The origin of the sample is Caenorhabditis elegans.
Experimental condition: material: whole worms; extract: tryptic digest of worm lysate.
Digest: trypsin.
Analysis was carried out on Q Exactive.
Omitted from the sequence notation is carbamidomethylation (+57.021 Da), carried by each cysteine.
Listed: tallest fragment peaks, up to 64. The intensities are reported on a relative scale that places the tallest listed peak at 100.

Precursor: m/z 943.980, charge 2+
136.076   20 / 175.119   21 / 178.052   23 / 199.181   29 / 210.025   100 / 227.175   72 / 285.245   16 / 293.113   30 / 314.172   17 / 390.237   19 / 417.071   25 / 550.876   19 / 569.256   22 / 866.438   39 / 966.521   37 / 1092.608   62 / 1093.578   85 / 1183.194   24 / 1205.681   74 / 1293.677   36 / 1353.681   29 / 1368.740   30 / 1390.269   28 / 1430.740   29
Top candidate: DLIDHSIQVGVSGLYDR, probability 90%
PTMs: none
Theoretical neutral mass: 1885.9534 Da
Backbone bonds with an ion: 4 of 16
Source protein: Uncharacterized protein C05D11.1 (C05D11.1, P48053)
Residues: 608-624
Observed mass: 1885.945 Da
Annotation: y8 at 866.438; y12 at 1293.677; y13 at 1430.740; y1 at 175.119; Imm-Y at 136.076